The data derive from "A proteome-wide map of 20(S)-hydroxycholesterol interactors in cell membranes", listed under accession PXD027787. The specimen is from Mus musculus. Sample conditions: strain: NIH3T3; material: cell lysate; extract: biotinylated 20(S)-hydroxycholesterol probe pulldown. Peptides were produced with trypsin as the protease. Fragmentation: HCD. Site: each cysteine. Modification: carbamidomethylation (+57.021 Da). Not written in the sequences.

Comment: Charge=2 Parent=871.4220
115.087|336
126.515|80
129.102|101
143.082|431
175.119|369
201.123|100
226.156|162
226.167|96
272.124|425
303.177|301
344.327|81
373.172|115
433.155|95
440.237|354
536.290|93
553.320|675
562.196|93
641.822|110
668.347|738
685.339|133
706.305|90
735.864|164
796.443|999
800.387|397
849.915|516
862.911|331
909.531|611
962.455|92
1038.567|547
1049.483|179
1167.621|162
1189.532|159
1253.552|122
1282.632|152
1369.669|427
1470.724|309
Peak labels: 175.119 y1 | 303.177 y2 | 440.237 y3 | 553.320 y4 | 668.347 y5 | 796.443 y6 | 909.531 y7 | 1038.567 y8 | 1167.621 y9 | 1282.632 y10 | 641.822 y10^2 | 1369.669 y11 | 685.339 y11^2 | 1470.724 y12 | 735.864 y12^2 | 800.387 y13^2 | 143.082 b1 | 272.124 b2 | 373.172 b3 | 1189.532 b10 | 536.290 y4-17 | 115.087 a1 | 862.911 p-17^2 | 433.155 internal ETSD
Proposed sequence: (carb)-VETSDEEIKDLHQR (prob. 0.90)
Explained intensity: 83%; Bond coverage: 13 of 13; Taxon: Mus musculus; Measured neutral mass: 1740.829 Da; Stretches of unproven order: none